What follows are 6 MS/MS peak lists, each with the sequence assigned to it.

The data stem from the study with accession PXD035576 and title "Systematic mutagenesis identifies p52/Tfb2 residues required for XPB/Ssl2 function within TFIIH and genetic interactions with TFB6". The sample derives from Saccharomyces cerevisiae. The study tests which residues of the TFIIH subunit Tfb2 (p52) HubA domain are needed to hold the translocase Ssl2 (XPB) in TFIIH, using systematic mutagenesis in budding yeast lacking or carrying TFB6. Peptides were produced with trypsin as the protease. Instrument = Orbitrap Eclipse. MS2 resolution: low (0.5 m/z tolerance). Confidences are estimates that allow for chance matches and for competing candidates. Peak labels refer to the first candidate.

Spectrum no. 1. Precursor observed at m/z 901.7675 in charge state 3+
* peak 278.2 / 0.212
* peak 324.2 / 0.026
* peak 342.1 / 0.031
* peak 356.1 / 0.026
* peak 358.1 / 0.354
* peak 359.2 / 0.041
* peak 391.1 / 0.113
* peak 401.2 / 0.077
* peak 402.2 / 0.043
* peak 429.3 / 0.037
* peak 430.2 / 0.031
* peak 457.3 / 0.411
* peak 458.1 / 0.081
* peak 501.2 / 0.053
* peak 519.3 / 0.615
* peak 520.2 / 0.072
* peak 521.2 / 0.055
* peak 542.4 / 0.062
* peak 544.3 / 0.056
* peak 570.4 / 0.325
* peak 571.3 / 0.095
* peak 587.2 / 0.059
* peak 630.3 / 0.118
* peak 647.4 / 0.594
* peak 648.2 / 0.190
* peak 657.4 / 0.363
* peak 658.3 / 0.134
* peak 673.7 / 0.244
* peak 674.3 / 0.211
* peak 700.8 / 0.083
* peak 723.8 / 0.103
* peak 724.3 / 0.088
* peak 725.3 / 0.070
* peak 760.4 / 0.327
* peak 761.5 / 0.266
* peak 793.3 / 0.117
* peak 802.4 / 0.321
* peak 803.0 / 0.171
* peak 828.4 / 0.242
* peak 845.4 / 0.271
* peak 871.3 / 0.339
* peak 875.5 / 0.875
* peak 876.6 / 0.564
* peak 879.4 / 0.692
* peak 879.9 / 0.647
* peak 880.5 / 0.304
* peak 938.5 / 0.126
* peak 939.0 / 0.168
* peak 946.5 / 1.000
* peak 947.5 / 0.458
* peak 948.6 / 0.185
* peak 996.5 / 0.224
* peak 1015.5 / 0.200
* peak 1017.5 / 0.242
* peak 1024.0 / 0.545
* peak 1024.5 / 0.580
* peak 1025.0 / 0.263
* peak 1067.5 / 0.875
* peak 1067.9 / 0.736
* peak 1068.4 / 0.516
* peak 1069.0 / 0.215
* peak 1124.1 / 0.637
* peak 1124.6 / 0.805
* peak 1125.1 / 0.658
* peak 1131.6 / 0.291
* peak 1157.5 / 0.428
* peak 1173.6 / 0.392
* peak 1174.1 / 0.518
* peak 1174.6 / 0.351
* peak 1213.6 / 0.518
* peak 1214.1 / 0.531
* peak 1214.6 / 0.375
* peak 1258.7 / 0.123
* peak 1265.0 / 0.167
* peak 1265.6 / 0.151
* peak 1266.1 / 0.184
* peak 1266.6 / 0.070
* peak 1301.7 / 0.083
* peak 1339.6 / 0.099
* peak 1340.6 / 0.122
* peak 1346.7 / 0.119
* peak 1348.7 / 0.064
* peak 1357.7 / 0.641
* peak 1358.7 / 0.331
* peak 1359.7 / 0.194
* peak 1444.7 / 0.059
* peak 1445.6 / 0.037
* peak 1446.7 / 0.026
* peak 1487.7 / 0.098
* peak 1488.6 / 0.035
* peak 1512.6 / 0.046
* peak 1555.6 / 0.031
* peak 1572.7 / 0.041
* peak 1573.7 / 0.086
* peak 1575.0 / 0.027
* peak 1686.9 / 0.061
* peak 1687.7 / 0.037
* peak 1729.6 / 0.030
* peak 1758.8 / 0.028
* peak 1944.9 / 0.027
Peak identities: 278.2: y2, 324.2: y5^2+, 358.1: b3, 359.2: b3 M+1, 391.1: y3, 457.3: b4, 458.1: b4 M+1, 501.2: y4-H2O, 519.3: y4, 520.2: y4 M+1, 542.4: a5, 570.4: b5, 571.3: b5 M+1, 647.4: y5, 648.2: y5 M+1, 657.4: b6, 658.3: b6 M+1, 673.7: y12^2+, 723.8: y13^2+, 760.4: y6, 828.4: b8, 845.4: y15^2+, 875.5: y7, 876.6: y7 M+1, 879.4: b17^2+, 938.5: y17^2+, 946.5: y8, 947.5: y8 M+1, 996.5: b10-H2O, 1017.5: y9, 1024.5: y19^2+, 1067.5: y20^2+, 1124.1: y21^2+, 1131.6: y10, 1174.1: y22^2+, 1213.6: b23^2+, 1258.7: b12, 1265.0: b24^2+, 1339.6: b13-H2O, 1346.7: y12, 1357.7: b13, 1358.7: b13 M+1, 1444.7: b14, 1572.7: b15, 1686.9: b16, 1687.7: b16 M+1
Peptide call: DEIVLSGNSVEDVSQNAADLQQICR 0.90

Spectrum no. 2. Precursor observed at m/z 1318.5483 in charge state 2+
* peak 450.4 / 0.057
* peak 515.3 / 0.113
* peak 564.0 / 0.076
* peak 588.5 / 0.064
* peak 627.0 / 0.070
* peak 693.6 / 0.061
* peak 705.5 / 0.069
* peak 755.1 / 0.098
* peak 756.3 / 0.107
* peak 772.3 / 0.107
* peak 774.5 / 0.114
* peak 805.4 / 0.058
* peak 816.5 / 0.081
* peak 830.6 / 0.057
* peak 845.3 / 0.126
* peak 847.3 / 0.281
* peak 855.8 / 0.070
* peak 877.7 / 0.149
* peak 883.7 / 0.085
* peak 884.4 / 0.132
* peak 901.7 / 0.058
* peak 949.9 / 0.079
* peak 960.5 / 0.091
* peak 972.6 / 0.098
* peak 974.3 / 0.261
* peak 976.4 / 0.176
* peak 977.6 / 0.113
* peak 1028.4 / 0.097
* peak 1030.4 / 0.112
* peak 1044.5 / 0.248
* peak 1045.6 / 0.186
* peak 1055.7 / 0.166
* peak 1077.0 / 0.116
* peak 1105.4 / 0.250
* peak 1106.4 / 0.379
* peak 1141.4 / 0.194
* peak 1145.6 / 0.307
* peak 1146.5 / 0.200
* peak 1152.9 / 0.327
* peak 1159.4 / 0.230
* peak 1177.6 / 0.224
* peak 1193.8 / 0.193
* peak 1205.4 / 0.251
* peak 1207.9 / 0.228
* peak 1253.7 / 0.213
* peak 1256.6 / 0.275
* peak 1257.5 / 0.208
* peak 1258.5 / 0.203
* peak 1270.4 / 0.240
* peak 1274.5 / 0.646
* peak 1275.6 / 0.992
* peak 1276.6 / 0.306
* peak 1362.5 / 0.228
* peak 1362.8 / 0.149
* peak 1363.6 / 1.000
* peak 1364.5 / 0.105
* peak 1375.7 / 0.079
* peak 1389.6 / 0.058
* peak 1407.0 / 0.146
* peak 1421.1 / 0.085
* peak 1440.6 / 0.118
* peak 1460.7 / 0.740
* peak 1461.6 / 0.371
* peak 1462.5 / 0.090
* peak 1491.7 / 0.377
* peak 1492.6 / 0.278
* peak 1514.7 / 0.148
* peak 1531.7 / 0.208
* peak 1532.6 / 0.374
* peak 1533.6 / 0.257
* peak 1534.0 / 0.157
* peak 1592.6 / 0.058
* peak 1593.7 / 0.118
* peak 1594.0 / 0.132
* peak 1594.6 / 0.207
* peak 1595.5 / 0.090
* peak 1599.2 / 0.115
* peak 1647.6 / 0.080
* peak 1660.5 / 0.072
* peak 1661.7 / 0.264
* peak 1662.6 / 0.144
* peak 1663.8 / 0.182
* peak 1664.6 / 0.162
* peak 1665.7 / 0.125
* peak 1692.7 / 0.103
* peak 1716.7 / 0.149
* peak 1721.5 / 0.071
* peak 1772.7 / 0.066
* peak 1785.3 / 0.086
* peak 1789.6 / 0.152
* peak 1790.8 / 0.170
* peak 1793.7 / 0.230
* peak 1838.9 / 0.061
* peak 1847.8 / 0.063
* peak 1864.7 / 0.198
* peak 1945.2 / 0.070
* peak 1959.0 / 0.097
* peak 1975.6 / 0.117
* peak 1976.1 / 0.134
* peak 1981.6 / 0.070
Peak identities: 588.5: b5, 756.3: b7-NH3, 816.5: a8, 847.3: y7, 976.4: y8, 977.6: y8 M+1, 1044.5: b10, 1045.6: b10 M+1, 1105.4: y9, 1145.6: b11, 1146.5: b11 M+1, 1159.4: y10-NH3, 1256.6: b12-H2O, 1274.5: b12, 1362.5: y11, 1460.7: b13, 1461.6: b13 M+1, 1491.7: y12, 1492.6: y12 M+1, 1514.7: b14-NH3, 1531.7: b14, 1592.6: y13, 1660.5: b15, 1663.8: y14, 1772.7: b16-NH3, 1789.6: b16, 1790.8: b16 M+1
Peptide call: EEVTEGQAEATEWAEENADNVEW 0.90
Taxon: Saccharomyces cerevisiae | Residues whose order the peaks leave open: E1-E5, G6-E9, N17-W23

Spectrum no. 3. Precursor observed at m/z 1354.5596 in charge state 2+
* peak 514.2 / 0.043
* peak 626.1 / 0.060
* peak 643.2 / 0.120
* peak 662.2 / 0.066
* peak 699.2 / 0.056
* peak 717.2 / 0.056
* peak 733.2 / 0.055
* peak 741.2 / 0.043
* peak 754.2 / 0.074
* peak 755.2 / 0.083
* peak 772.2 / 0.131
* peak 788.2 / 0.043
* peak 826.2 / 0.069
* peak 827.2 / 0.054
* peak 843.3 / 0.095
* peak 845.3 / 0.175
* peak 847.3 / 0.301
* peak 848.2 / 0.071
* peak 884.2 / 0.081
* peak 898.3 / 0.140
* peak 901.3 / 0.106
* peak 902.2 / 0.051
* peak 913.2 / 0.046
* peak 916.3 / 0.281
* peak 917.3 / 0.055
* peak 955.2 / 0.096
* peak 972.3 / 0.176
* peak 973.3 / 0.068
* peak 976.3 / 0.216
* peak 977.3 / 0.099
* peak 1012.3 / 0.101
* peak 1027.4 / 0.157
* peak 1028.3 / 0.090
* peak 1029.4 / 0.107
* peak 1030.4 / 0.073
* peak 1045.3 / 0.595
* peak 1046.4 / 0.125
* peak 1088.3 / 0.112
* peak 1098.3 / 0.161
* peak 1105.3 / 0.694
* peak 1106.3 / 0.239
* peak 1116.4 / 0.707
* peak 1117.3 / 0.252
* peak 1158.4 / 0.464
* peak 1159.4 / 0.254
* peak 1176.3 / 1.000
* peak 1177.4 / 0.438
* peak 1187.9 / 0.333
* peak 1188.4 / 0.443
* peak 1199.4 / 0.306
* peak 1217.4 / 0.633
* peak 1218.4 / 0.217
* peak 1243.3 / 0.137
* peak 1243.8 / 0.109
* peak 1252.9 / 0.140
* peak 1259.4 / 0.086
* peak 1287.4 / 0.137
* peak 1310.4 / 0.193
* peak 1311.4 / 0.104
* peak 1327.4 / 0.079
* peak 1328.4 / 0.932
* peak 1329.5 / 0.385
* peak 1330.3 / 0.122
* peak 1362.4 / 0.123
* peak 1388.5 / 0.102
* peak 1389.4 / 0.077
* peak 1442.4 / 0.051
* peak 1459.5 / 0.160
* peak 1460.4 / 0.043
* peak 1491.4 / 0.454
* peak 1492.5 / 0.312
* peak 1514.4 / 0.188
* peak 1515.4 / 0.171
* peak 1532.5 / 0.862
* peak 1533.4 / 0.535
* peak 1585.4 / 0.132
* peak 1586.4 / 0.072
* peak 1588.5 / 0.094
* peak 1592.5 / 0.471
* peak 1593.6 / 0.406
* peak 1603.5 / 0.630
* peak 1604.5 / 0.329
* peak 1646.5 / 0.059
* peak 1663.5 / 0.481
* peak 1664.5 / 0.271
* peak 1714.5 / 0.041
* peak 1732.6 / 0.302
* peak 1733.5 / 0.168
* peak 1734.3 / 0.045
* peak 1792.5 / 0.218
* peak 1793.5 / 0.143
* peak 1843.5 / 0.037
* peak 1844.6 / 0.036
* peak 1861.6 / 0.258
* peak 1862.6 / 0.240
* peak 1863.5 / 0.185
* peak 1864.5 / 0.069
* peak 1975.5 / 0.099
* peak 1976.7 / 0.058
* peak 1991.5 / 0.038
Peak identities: 662.2: y5, 699.2: b6-H2O, 717.2: b6, 733.2: y6, 845.3: b7, 847.3: y7, 848.2: y7 M+1, 898.3: b8-H2O, 916.3: b8, 917.3: b8 M+1, 976.3: y8, 977.3: y8 M+1, 1027.4: b9-H2O, 1045.3: b9, 1046.4: b9 M+1, 1088.3: y9-NH3 or a10, 1098.3: b10-H2O, 1105.3: y9, 1106.3: y9 M+1, 1116.4: b10, 1117.3: b10 M+1, 1158.4: y10-H2O, 1159.4: y10-H2O M+1, 1176.3: y10, 1177.4: y10 M+1, 1199.4: b11-H2O, 1217.4: b11, 1218.4: b11 M+1, 1328.4: b12-H2O, 1329.5: b12-H2O M+1, 1362.4: y11, 1491.4: y12, 1492.5: y12 M+1, 1514.4: b13-H2O, 1515.4: b13-H2O M+1, 1532.5: b13, 1533.4: b13 M+1, 1592.5: y13, 1593.6: y13 M+1, 1603.5: b14, 1604.5: b14 M+1, 1646.5: y14-NH3, 1663.5: y14, 1664.5: y14 M+1, 1714.5: b15-H2O, 1732.6: b15, 1733.5: b15 M+1, 1792.5: y15, 1793.5: y15 M+1, 1843.5: b16-H2O, 1861.6: b16, 1862.6: b16 M+1
Peptide call: EEVTEEQAEATEWAEENADNVEW 0.99
Taxon: Saccharomyces cerevisiae | Residues whose order the peaks leave open: E1-E6, D19-W23

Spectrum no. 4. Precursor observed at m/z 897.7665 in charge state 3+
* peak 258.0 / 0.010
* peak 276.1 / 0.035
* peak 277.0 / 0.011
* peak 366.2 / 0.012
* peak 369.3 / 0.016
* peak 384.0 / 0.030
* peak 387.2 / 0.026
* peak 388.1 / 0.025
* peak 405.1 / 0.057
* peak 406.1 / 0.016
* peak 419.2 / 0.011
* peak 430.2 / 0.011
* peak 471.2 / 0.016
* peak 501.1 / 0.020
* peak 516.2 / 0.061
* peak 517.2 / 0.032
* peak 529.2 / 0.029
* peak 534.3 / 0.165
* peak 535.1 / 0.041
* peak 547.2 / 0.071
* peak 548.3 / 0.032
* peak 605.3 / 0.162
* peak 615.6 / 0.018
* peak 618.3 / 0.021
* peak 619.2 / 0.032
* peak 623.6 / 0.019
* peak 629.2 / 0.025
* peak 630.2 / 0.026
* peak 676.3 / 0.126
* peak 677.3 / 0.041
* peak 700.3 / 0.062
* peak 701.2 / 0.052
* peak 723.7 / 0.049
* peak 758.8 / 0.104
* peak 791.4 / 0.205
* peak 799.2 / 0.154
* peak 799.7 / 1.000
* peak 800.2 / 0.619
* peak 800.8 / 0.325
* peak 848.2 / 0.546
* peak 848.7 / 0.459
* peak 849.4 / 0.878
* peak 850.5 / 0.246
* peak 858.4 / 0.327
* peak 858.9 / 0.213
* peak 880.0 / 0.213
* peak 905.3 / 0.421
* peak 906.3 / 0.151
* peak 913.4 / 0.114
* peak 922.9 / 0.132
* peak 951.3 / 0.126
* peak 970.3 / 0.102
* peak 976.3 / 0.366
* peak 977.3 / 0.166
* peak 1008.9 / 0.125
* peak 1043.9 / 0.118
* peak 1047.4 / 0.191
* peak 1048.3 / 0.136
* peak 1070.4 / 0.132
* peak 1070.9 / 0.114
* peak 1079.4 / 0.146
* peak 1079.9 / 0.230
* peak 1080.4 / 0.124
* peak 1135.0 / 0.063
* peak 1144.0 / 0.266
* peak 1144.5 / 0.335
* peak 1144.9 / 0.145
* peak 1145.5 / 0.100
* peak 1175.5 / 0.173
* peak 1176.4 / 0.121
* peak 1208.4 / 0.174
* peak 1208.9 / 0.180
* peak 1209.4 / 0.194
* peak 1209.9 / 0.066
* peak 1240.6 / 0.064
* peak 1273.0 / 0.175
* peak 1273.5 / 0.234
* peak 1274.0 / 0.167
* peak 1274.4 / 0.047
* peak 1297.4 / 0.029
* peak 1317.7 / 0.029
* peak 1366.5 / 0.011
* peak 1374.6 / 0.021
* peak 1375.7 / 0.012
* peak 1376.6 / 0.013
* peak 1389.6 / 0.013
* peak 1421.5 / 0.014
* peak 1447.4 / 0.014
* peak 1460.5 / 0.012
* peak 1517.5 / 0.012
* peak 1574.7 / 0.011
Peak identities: 405.1: y3, 406.1: y3 M+1, 516.2: y4-H2O, 529.2: b5-H2O, 534.3: y4, 535.1: y4 M+1, 547.2: b5, 548.3: b5 M+1, 605.3: y5, 676.3: y6, 677.3: y6 M+1, 758.8: y18^2+ or b18^2+, 791.4: y7, 848.2: y8, 849.4: b21-H2O^2+, 858.4: b21^2+, 905.3: y9, 906.3: y9 M+1, 913.4: b10-NH3 or b23-H2O^2+, 922.9: b23^2+, 951.3: b24^2+, 976.3: y10, 977.3: y10 M+1, 1008.9: b25^2+, 1043.9: b26^2+, 1047.4: y11, 1048.3: y11 M+1, 1070.4: b27-H2O^2+, 1079.9: b27^2+, 1135.0: b28-H2O^2+, 1144.5: b28^2+, 1175.5: y13, 1176.4: y13 M+1, 1208.4: y29^2+ or b29^2+, 1273.0: b30^2+ or y30-H2O^2+, 1317.7: b15
Peptide call: KFATVPTGGASSAAAGAAGAAAGGDAAEEEK 0.99
Taxon: Saccharomyces cerevisiae | Residues whose order the peaks leave open: K1-V5, P6-A15, G16-A18, G19-A20, E29-K31

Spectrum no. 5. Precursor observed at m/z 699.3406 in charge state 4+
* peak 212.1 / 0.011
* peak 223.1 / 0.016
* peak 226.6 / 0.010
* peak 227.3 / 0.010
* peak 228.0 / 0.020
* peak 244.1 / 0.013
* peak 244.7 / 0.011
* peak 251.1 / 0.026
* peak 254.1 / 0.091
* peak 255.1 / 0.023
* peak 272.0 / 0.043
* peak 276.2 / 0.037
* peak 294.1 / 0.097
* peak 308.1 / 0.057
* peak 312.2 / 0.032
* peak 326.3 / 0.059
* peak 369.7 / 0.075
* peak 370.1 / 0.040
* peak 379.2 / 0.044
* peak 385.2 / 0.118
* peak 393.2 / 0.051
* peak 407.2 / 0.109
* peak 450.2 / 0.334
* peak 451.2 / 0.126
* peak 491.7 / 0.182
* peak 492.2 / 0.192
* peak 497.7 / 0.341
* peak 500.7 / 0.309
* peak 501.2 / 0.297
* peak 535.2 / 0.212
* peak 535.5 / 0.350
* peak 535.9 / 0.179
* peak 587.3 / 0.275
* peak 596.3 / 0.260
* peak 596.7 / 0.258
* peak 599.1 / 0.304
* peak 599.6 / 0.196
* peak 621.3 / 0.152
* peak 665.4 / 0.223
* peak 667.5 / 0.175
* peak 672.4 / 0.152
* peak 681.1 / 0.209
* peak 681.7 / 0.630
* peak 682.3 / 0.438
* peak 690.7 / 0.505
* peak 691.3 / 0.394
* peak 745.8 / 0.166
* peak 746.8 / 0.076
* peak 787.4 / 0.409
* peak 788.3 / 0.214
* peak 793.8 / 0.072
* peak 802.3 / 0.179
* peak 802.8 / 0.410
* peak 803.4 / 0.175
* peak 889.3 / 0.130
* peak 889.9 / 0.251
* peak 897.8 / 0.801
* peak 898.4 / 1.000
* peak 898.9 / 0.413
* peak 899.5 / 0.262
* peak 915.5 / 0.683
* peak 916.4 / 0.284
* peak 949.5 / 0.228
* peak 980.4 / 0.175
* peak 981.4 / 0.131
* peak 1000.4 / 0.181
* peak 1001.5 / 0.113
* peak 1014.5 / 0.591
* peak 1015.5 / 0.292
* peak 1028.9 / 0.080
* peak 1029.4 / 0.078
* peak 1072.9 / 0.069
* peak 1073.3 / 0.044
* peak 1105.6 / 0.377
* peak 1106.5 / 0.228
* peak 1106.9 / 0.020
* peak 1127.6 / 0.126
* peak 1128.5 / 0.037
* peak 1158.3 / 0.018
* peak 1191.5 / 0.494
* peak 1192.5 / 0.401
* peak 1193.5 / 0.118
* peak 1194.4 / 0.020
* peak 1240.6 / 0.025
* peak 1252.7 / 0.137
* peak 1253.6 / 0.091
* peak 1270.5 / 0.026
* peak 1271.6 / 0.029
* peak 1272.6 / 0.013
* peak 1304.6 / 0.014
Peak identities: 326.3: b5^2+, 369.7: b6^2+, 393.2: y3-H2O, 497.7: b12^3+, 500.7: b8^2+, 535.5: b13^3+, 596.3: y10^2+, 599.1: y15^3+, 621.3: y5-H2O, 745.8: b12^2+, 802.8: b13^2+, 898.4: y15^2+, 980.4: y8, 981.4: y8 M+1, 1000.4: b8, 1001.5: b8 M+1, 1028.9: y17^2+, 1072.9: y18^2+, 1191.5: y10, 1192.5: y10 M+1, 1304.6: y11
Peptide call: KEQQHSYVPQQHLPNPEDDITYK 0.95
Taxon: Saccharomyces cerevisiae | Residues whose order the peaks leave open: K1-H5, Y7-V8, P9-H12, P14-N15, P16-K23

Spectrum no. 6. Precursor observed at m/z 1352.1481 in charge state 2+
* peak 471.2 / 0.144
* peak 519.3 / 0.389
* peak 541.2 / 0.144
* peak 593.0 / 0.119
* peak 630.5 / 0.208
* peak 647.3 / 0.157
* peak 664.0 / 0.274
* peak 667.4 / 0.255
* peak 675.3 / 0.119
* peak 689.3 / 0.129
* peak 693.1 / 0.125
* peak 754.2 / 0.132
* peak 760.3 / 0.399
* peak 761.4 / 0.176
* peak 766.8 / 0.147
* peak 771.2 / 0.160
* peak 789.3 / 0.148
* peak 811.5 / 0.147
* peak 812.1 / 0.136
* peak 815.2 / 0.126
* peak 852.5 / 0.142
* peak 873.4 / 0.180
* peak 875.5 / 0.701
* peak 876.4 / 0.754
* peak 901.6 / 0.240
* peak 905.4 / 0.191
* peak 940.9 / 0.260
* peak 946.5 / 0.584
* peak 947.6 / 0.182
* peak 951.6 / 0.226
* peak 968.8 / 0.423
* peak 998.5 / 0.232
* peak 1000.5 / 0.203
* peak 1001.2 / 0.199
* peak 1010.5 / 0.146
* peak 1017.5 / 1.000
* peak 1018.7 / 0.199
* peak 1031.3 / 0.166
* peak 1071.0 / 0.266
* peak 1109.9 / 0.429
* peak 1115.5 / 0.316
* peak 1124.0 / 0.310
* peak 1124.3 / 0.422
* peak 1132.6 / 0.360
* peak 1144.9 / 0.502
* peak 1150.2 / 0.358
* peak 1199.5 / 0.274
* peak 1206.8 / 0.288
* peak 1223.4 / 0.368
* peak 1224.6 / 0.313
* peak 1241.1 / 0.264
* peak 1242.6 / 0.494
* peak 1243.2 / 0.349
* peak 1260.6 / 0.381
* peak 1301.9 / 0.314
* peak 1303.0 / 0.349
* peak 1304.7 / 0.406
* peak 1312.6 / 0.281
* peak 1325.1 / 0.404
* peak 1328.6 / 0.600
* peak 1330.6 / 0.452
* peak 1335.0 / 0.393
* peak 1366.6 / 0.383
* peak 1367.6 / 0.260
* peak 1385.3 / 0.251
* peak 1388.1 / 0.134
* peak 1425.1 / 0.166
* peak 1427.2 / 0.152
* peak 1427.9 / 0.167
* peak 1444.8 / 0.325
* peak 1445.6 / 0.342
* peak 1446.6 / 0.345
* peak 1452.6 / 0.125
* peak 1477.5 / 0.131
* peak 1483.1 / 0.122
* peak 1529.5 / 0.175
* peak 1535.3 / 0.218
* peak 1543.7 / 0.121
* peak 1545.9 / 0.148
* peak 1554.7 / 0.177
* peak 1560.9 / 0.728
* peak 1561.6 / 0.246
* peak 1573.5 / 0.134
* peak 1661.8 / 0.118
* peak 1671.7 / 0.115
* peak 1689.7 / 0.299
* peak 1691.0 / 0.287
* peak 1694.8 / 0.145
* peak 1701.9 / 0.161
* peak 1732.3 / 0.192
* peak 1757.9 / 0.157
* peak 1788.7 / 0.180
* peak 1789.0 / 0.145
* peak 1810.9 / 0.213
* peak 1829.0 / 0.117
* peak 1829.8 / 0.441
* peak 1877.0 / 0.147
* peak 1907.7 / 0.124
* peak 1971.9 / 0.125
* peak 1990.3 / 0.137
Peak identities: 519.3: y4, 647.3: y5, 760.3: y6, 761.4: y6 M+1, 811.5: b8-NH3, 875.5: y7, 946.5: y8, 947.6: y8 M+1, 1000.5: y9-NH3, 1017.5: y9, 1124.3: y21^2+, 1444.8: b14, 1445.6: y13, 1446.6: y13 M+1, 1543.7: y14-NH3, 1554.7: b15-H2O, 1560.9: y14, 1671.7: y15-H2O, 1689.7: y15, 1757.9: b17, 1788.7: y16, 1810.9: b18-H2O, 1829.0: b18, 1971.9: y18-H2O
Peptide call: DEIVLSGNSVEDVSQNAADLQQICR 0.90